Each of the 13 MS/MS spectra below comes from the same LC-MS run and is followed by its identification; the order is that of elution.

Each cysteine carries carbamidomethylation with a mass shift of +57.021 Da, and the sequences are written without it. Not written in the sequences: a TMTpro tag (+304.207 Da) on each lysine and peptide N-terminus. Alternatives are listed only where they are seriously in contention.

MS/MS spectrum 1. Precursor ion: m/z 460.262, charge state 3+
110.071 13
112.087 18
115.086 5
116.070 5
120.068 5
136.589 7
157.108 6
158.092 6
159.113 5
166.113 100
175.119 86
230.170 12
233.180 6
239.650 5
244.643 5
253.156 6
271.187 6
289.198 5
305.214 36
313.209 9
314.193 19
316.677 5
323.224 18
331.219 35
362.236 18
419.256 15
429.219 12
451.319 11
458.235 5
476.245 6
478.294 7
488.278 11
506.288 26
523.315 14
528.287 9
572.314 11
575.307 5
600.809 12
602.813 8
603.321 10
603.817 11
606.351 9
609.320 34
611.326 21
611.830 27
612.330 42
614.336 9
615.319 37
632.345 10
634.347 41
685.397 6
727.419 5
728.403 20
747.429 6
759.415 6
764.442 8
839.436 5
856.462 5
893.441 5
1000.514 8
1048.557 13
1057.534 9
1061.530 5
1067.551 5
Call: GGSQLSVDRR - near certain
Modifications: only the fixed ones | Molecular formula: C50[13C]7H100N18[15N]2O19 | Explained intensity: 62% | Organism: Homo sapiens
Labelled peaks: immonium R-17 = 112.087, y1-18 = 157.108, y1-17 = 158.092, y2^2 = 166.113, y1 = 175.119, tag ion = 305.214, y2-18 = 313.209, y2-17 = 314.193, y5^2 = 316.677, y2 = 331.219, b1 = 362.236, b2 = 419.256, y3-17 = 429.219, internal SVDR = 458.235, a3 = 478.294, b3-18 = 488.278, b3 = 506.288, y4-17 = 528.287, a4 = 606.351, y5-18 = 614.336, y5-17 = 615.319, y5 = 632.345, b4 = 634.347, y6-18 = 727.419, y6-17 = 728.403, b5 = 747.429, y7-17 = 856.462, y9-17 = 1000.514, b8 = 1048.557

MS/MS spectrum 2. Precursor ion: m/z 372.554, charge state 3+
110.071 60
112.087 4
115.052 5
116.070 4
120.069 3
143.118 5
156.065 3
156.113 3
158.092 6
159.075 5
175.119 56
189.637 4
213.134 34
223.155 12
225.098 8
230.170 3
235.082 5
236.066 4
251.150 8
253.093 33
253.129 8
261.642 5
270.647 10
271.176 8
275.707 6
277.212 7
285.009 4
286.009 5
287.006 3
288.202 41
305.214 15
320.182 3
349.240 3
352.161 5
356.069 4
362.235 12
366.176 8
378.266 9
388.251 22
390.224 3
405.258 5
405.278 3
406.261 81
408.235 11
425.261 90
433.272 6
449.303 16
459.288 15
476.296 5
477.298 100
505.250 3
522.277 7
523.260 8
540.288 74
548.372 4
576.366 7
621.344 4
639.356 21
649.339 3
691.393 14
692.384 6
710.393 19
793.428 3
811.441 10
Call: TAVDHIR - near certain
Modifications: only the fixed ones | Molecular formula: C42[13C]7H83N13[15N]2O14 | Explained intensity: 84% | Organism: Homo sapiens
Labelled peaks: immonium H = 110.071, immonium R-17 = 112.087, y1-17 = 158.092, y1 = 175.119, y3^2 = 213.134, internal HI-28 = 223.155, internal DH-28 = 225.098, internal HI = 251.150, internal DH = 253.093, y4-18^2 = 261.642, y4^2 = 270.647, y2-17 = 271.176, y2 = 288.202, tag ion = 305.214, y5^2 = 320.182, internal VDH = 352.161, internal DHI = 366.176, a1 = 378.266, b1 = 406.261, y3-17 = 408.235, y3 = 425.261, a2 = 449.303, b2-18 = 459.288, b2 = 477.298, y4-18 = 522.277, y4-17 = 523.260, y4 = 540.288, a3 = 548.372, b3 = 576.366, y5-18 = 621.344, y5 = 639.356, b4 = 691.393, y6-18 = 692.384, y6 = 710.393

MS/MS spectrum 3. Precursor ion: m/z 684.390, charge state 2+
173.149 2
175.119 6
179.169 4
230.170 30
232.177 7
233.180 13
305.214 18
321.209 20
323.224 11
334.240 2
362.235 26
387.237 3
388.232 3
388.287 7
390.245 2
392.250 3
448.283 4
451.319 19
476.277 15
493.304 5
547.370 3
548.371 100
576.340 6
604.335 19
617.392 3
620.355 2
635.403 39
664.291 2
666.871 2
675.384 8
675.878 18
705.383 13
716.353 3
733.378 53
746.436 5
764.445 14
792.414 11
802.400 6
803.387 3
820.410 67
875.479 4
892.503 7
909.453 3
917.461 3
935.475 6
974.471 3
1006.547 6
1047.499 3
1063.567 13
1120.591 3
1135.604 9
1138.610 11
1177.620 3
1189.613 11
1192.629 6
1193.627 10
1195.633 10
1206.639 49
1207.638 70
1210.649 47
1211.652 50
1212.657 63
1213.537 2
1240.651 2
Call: GNQESPK - near certain
Modifications: only the fixed ones | Molecular formula: C46[13C]14H100N12[15N]4O19 | Explained intensity: 49% | Organism: Homo sapiens
Labelled peaks: tag ion = 305.214, a1 = 334.240, b1 = 362.235, a2 = 448.283, y1 = 451.319, b2 = 476.277, y2 = 548.371, a3 = 576.340, b3 = 604.335, y3-18 = 617.392, y3 = 635.403, p-18^2 = 675.384, p-17^2 = 675.878, a4 = 705.383, b4-17 = 716.353, b4 = 733.378, y4-18 = 746.436, y4 = 764.445, a5 = 792.414, b5-18 = 802.400, b5-17 = 803.387, b5 = 820.410, y5-17 = 875.479, y5 = 892.503, b6 = 917.461, y6 = 1006.547

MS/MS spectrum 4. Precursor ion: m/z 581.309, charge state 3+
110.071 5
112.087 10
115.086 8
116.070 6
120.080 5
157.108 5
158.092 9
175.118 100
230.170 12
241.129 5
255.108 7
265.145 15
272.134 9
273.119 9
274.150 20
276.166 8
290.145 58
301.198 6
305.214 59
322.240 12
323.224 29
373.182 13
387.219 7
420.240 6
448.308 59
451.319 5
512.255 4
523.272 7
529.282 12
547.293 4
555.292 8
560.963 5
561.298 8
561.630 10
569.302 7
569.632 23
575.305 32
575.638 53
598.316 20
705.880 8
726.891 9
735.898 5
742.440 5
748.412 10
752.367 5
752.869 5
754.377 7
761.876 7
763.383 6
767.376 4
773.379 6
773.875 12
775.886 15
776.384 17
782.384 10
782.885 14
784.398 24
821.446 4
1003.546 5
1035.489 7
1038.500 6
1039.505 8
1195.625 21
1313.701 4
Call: FRETLEDTRDR - very likely
Modifications: only the fixed ones | Molecular formula: C67[13C]7H121N21[15N]2O25 | Explained intensity: 58% | Organism: Homo sapiens
Labelled peaks: immonium R-17 = 112.087, immonium F = 120.080, y1-18 = 157.108, y1-17 = 158.092, y1 = 175.118, y4-18^2 = 265.145, y2-18 = 272.134, y2-17 = 273.119, y4^2 = 274.150, y2 = 290.145, tag ion = 305.214, internal DTR = 373.182, y4-18 = 529.282, y4 = 547.293, p-18^3 = 575.305, p-17^3 = 575.638, b7^2 = 598.316, b9^2 = 726.891, b10-17^2 = 775.886, b10-17^2 iso1 = 776.384, b10^2 = 784.398, b4-17 = 821.446, b7 = 1195.625

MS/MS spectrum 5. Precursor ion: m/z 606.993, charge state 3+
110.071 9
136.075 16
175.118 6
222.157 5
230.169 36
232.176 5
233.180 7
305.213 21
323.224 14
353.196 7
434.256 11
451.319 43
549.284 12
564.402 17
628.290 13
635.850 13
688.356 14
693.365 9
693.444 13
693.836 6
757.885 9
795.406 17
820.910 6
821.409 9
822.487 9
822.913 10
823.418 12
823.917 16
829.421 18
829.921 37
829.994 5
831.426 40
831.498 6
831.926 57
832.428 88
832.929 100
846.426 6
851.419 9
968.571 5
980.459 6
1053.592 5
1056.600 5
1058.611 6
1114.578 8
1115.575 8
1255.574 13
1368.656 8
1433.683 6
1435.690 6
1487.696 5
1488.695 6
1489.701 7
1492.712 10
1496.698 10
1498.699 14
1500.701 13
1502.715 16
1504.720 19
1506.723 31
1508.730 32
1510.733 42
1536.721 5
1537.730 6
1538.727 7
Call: EDRYEEEIK - near certain
Modifications: only the fixed ones | Molecular formula: C67[13C]14H129N15[15N]4O27 | Explained intensity: 23% | Organism: Homo sapiens
Labelled peaks: immonium Y = 136.075, tag ion = 305.213, b3^2 = 353.196, b1 = 434.256, y1 = 451.319, b2 = 549.284, y2 = 564.402, b7^2 = 628.290, y7^2 = 635.850, b3-17 = 688.356, y8^2 = 693.365, y3 = 693.444, y4 = 822.487, b4-17 = 851.419, b5-17 = 980.459, b7 = 1255.574, b8 = 1368.656

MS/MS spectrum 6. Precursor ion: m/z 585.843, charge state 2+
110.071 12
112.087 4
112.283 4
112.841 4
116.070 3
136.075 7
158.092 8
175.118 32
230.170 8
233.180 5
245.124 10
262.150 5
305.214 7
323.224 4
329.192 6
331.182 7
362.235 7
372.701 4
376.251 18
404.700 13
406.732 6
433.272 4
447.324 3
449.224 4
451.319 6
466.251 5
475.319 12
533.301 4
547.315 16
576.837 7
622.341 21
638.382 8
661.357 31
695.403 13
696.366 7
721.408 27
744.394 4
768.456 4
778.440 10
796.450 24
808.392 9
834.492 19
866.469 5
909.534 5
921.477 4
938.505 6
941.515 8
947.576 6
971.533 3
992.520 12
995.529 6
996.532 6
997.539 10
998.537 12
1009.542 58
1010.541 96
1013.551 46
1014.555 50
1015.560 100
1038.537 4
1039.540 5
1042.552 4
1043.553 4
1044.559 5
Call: GIYGTISR - near certain
Modifications: only the fixed ones | Molecular formula: C46[13C]7H88N12[15N]2O15 | Explained intensity: 20% | Organism: Homo sapiens
Labelled peaks: immonium R-17 = 112.087, immonium Y = 136.075, y1-17 = 158.092, y1 = 175.118, y2-17 = 245.124, y2 = 262.150, tag ion = 305.214, b1 = 362.235, a2 = 447.324, b2 = 475.319, y5 = 533.301, p-18^2 = 576.837, b3 = 638.382, b4 = 695.403, y6 = 696.366, a5 = 768.456, b5-18 = 778.440, b5 = 796.450, b6 = 909.534
Apparently also in the isolation window: AGNNM[Oxidation]LLVGVHGPR, charge 3, m/z 585.66; its peaks: y3 = 329.192, b2 = 433.272, y4 = 466.251, b3 = 547.315, y6 = 622.341, b4 = 661.357, y7 = 721.408, b5 = 808.392, y8 = 834.492, b6 = 921.477, y9 = 947.576

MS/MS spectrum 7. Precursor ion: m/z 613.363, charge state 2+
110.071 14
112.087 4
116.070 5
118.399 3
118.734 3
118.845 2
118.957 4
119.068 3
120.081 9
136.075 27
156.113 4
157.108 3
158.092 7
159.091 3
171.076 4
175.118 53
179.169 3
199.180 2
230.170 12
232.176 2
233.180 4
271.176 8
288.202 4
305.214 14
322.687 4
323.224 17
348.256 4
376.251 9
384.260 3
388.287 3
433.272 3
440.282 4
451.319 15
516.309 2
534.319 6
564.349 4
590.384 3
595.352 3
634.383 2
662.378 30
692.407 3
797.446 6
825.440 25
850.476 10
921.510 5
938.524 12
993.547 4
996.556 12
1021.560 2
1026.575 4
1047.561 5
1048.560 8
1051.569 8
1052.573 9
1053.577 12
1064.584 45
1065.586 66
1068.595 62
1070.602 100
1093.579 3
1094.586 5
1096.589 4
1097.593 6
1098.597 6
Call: AGTQYLLR - near certain
Modifications: only the fixed ones | Molecular formula: C49[13C]7H93N13[15N]2O15 | Explained intensity: 33% | Organism: Homo sapiens
Labelled peaks: immonium R-17 = 112.087, immonium Y = 136.075, y1-18 = 157.108, y1-17 = 158.092, y1 = 175.118, y2-17 = 271.176, y2 = 288.202, tag ion = 305.214, a1 = 348.256, b1 = 376.251, y3-17 = 384.260, b2 = 433.272, b3-18 = 516.309, b3 = 534.319, y4 = 564.349, a4 = 634.383, b4 = 662.378, y5 = 692.407, a5 = 797.446, b5 = 825.440, y7 = 850.476, b6 = 938.524

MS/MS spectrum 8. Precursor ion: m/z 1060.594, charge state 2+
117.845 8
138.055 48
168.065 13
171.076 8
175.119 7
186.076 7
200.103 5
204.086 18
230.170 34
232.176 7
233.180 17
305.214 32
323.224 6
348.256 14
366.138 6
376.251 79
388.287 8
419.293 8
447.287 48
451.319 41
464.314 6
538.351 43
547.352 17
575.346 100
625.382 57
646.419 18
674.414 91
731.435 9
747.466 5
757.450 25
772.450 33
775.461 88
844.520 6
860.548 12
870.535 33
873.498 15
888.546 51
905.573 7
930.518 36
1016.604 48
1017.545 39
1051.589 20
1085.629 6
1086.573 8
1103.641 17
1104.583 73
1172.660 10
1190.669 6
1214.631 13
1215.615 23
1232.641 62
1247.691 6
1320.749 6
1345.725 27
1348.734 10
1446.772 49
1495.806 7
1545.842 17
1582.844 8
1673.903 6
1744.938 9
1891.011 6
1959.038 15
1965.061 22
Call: AAQVTIQSSGTFSSK - near certain
Modifications: only the fixed ones | Molecular formula: C80[13C]14H156N20[15N]4O30 | Explained intensity: 84% | Organism: Homo sapiens
Labelled peaks: internal AQ = 200.103, tag ion = 305.214, a1 = 348.256, b1 = 376.251, a2 = 419.293, b2 = 447.287, y1 = 451.319, y2 = 538.351, a3 = 547.352, b3 = 575.346, y3 = 625.382, a4 = 646.419, b4 = 674.414, a5 = 747.466, b5-18 = 757.450, y4 = 772.450, b5 = 775.461, a6 = 860.548, b6-18 = 870.535, y5 = 873.498, b6 = 888.546, y6 = 930.518, b7 = 1016.604, y7 = 1017.545, p-18^2 = 1051.589, b8-18 = 1085.629, y8-18 = 1086.573, b8 = 1103.641, y8 = 1104.583, b9-18 = 1172.660, b9 = 1190.669, y9-18 = 1214.631, y9-17 = 1215.615, y9 = 1232.641, b10 = 1247.691, a11 = 1320.749, y10 = 1345.725, b11 = 1348.734, y11 = 1446.772, b12 = 1495.806, y12 = 1545.842, b13 = 1582.844, y13 = 1673.903, y14 = 1744.938

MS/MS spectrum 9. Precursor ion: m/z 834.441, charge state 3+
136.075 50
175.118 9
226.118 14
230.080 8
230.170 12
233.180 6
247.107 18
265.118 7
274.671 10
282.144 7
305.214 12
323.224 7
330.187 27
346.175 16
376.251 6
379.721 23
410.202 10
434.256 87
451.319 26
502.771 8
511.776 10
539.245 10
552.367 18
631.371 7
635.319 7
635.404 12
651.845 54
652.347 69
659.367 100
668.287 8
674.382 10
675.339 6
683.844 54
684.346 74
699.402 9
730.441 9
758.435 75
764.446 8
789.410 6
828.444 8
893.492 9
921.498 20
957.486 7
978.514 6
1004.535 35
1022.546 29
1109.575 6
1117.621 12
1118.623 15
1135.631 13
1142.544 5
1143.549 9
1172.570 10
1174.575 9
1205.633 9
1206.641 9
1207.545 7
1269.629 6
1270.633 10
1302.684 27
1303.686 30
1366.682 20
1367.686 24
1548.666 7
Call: EPQVYTLPPSQEEM[Oxidation]TK - near certain
Modifications: oxidation on M14 | Molecular formula: C98[13C]14H179N21[15N]4O36S | Explained intensity: 82% | Organism: Homo sapiens
Labelled peaks: immonium Y = 136.075, internal PQ = 226.118, internal YT-18 = 247.107, internal YT = 265.118, internal PPS = 282.144, tag ion = 305.214, internal PPSQ = 410.202, b1 = 434.256, y1 = 451.319, internal PPSQE = 539.245, y2 = 552.367, a3 = 631.371, y8^2 = 635.319, y3-64 = 635.404, y9-64^2 = 651.845, y9-64^2 iso1 = 652.347, b3 = 659.367, internal PPSQEE = 668.287, y9^2 = 683.844, y9^2 iso1 = 684.346, y3 = 699.402, a4 = 730.441, b4 = 758.435, y4-64 = 764.446, y4 = 828.444, y5-64 = 893.492, b5 = 921.498, y5 = 957.486, b6-18 = 1004.535, b6 = 1022.546, b7-18 = 1117.621, b7-18 iso1 = 1118.623, b7 = 1135.631, y7 = 1172.570, y8-64 = 1205.633, y8-64 iso1 = 1206.641, y8 = 1269.629, y9-64 = 1302.684, y9-64 iso1 = 1303.686, y9 = 1366.682, y9 iso1 = 1367.686

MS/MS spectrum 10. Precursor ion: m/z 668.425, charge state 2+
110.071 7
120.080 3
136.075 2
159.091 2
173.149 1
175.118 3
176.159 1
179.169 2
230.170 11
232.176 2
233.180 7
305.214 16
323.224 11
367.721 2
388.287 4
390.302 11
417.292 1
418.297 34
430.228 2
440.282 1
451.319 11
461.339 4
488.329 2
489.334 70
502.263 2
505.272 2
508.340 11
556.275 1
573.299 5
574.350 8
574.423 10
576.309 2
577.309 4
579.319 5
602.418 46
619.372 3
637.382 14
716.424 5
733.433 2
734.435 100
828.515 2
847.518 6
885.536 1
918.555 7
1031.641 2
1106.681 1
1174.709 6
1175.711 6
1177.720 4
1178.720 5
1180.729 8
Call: LAIPEGK - near certain
Modifications: only the fixed ones | Molecular formula: C49[13C]14H108N10[15N]4O16 | Explained intensity: 74% | Organism: Homo sapiens
Labelled peaks: tag ion = 305.214, y4^2 = 367.721, a1 = 390.302, b1 = 418.297, y1 = 451.319, a2 = 461.339, b2 = 489.334, y2 = 508.340, a3 = 574.423, b3 = 602.418, y3-18 = 619.372, y3 = 637.382, y4-18 = 716.424, y4 = 734.435, b5 = 828.515, y5 = 847.518, b6 = 885.536, y6 = 918.555

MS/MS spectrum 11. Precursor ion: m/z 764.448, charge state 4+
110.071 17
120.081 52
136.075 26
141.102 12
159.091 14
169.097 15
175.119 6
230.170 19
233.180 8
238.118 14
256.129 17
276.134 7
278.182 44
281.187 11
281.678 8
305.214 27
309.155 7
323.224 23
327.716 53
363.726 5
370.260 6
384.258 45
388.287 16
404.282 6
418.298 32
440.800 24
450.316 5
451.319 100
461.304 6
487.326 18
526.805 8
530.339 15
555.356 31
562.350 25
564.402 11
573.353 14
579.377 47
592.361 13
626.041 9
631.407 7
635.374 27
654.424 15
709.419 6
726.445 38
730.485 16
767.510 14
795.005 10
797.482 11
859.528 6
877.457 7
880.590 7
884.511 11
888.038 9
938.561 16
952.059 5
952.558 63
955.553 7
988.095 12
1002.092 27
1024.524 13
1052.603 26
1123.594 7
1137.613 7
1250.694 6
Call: LHVLLFKEEGEVPASAFQK - near certain
Modifications: only the fixed ones | Molecular formula: C124[13C]21H231N27[15N]6O37 | Explained intensity: 79% | Organism: Homo sapiens
Labelled peaks: immonium H = 110.071, immonium F = 120.081, internal PA-28 = 141.102, internal PA = 169.097, internal PAS-18 = 238.118, internal PAS = 256.129, internal FQ = 276.134, b2^2 = 278.182, y2-17^2 = 281.678, tag ion = 305.214, b3^2 = 327.716, y3^2 = 363.726, b4^2 = 384.258, b1 = 418.298, b5^2 = 440.800, y1 = 451.319, b7^3 = 487.326, y7^2 = 526.805, b8^3 = 530.339, b2 = 555.356, y2-17 = 562.350, b9^3 = 573.353, y2 = 579.377, b10^3 = 592.361, b11^3 = 635.374, b3 = 654.424, y3-17 = 709.419, y3 = 726.445, b7^2 = 730.485, b4 = 767.510, b8^2 = 795.005, y4 = 797.482, b9^2 = 859.528, b5 = 880.590, y5 = 884.511, b10^2 = 888.038, b11^2 = 952.558, y6 = 955.553, b12^2 = 1002.092, y7 = 1052.603

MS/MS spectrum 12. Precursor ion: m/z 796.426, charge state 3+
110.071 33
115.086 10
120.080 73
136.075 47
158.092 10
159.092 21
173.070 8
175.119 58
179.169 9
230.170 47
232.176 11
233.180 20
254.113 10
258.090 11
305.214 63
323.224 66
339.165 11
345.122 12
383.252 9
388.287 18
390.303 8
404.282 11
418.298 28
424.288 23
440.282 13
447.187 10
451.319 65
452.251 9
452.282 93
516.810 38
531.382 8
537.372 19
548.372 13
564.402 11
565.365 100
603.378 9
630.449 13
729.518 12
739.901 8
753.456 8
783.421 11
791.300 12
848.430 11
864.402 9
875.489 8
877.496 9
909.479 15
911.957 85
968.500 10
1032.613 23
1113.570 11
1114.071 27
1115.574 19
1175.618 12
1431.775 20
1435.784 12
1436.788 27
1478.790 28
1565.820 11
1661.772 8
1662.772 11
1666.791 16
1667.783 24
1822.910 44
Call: FIPCSPFSDYVYKR - very likely
Modifications: only the fixed ones | Molecular formula: C100[13C]14H169N21[15N]4O28S | Explained intensity: 53% | Organism: Homo sapiens
Labelled peaks: immonium F = 120.080, immonium Y = 136.075, y1-17 = 158.092, y1 = 175.119, internal PC = 258.090, tag ion = 305.214, internal PCS = 345.122, a1 = 424.288, internal PFSD = 447.187, b1 = 452.282, y5^2 = 516.810, a2 = 537.372, b2 = 565.365, y9^2 = 739.901, y3-17 = 753.456, y10^2 = 783.421, b5 = 909.479, y12^2 = 911.957, y13^2 = 968.500, y5 = 1032.613, y9 = 1478.790, y10 = 1565.820, y12 = 1822.910

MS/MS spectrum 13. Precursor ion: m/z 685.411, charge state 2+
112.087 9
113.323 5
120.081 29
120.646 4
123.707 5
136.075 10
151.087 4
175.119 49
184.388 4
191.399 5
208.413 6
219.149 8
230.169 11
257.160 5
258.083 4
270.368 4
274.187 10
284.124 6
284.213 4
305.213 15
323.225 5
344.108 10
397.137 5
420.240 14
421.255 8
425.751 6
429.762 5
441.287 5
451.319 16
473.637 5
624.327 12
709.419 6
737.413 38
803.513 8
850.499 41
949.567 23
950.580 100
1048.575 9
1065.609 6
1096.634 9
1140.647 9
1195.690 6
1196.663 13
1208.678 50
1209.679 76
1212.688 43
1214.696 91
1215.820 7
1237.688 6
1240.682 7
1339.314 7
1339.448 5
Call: DFGLLVFVR - near certain
Modifications: only the fixed ones | Molecular formula: C60[13C]7H105N13[15N]2O15 | Explained intensity: 44% | Organism: Homo sapiens
Labelled peaks: immonium R-17 = 112.087, immonium F = 120.081, y1 = 175.119, y2-17 = 257.160, y2 = 274.187, tag ion = 305.213, b1 = 420.240, y3 = 421.255, b3 = 624.327, a4 = 709.419, b4 = 737.413, y7 = 803.513, b5 = 850.499, b6 = 949.567, y8 = 950.580, b7 = 1096.634

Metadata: Taxon: Homo sapiens. For digestion, trypsin was used. The fragmentation method was HCD, and the measurements were made on Orbitrap Exploris 480.